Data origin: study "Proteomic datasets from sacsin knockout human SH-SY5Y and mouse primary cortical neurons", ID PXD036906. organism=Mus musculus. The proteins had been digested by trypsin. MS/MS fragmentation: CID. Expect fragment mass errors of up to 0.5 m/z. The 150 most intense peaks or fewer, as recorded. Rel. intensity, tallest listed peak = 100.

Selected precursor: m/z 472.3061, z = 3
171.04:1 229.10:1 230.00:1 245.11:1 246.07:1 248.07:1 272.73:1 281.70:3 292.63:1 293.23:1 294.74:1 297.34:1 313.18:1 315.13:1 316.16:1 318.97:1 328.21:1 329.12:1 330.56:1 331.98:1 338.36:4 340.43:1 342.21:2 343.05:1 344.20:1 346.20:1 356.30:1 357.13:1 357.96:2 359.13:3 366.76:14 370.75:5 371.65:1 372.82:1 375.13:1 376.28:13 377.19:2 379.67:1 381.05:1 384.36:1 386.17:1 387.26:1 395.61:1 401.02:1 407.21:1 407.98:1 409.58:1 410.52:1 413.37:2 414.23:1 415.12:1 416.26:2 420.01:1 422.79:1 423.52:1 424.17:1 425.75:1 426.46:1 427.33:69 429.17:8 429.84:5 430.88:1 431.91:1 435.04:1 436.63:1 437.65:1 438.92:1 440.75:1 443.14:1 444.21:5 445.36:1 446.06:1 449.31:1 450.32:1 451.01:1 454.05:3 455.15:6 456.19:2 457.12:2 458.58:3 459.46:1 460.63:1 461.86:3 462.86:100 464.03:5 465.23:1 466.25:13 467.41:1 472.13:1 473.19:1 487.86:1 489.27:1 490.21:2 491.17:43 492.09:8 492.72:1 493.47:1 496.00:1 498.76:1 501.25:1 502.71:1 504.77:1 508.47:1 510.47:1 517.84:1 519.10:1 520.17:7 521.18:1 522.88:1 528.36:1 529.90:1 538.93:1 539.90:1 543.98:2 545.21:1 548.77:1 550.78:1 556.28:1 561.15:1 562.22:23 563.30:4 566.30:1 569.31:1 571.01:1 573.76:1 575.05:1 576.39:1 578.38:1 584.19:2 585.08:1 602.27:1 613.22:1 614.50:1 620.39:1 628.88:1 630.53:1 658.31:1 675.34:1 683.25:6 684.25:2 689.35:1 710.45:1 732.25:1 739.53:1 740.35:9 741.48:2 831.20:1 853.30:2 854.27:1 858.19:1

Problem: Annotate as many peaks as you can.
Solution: y1 +K(+229.16) = 376.28; y2 +D = 491.17; y3 +A = 562.22; y3++ = 281.70; y4++ +L = 338.36; y5++ +G = 366.76; b3 +(+229.16)-QLL = 584.19; b4 +V = 683.25; b5 +G = 740.35; b5++ = 370.75; b6++ +L = 427.33; b7++ +A = 462.86; y1-NH3 = 359.13; parent-H2O+++ = 466.25; y1 M+1 = 377.19; y2 M+1 = 492.09; y3 M+1 = 563.30; b3 M+1 = 585.08; b4 M+1 = 684.25; b5 M+1 = 741.48

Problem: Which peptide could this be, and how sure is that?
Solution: (+229.16)-QLLVGLADK(+229.16) (99%)

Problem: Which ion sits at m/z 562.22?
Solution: That's y3 at m/z 562.22, in other words the last 3 residues (ADK), charge 1+.

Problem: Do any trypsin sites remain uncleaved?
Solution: No.

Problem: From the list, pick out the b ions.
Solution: b3, b4, b5, b6 and b7.